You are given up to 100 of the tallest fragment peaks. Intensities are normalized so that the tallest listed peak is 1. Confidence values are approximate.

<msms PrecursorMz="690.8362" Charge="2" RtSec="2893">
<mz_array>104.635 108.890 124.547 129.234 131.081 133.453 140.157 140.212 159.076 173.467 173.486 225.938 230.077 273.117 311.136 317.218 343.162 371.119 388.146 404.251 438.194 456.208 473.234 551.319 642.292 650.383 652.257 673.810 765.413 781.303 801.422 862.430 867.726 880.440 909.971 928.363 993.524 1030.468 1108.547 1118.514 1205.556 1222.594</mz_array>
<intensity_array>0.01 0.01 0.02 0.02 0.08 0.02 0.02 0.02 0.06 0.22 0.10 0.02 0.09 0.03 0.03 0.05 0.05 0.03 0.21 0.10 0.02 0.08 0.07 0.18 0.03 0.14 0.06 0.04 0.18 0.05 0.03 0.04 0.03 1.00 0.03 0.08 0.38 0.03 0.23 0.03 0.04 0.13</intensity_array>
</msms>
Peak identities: 317.218 y3 | 404.251 y4 | 551.319 y5 | 650.383 y6 | 765.413 y7 | 880.440 y8 | 993.524 y9 | 1108.547 y10 | 1222.594 y11 | 159.076 b2 | 273.117 b3 | 388.146 b4 | 862.430 y8-H2O | 1205.556 y11-NH3 | 371.119 b4-NH3 | 131.081 a2 | 230.077 int ND | 343.162 int NDI
Putative IDs:
* SANDIDDVFSGLK: firm
Modified residues: none | Formula: C59H93N15O23 | Calculated monoisotopic mass: 1379.6569 Da | Mass error: +0.7 ppm | Backbone bonds with an ion: 9 of 12 | Protein: MRNP complex (SJAG_00324, B6JVB7) | Residues: 338-350 | Species: Schizosaccharomyces japonicus | Neutral mass: 1379.658 Da

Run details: Derived from Schizosaccharomyces japonicus. Cells lysed in RIPA buffer; biotinylated proteins captured on streptavidin beads, trypsin-digested, desalted on SOLAµ plates; label-free nanoLC-MS/MS (Easy-nLC 1200, 60-min C18 gradient) on Orbitrap Fusion; MaxQuant search. Recorded for this sample: material: vegetative cells; genotype: Pab2-TurboID fusion; treatment: bait: Pab2-TurboID proximity labeling; extract: streptavidin enrichment of biotinylated proteins. The digestion used trypsin. MS2 spectra: HCD, acquired on Orbitrap Fusion.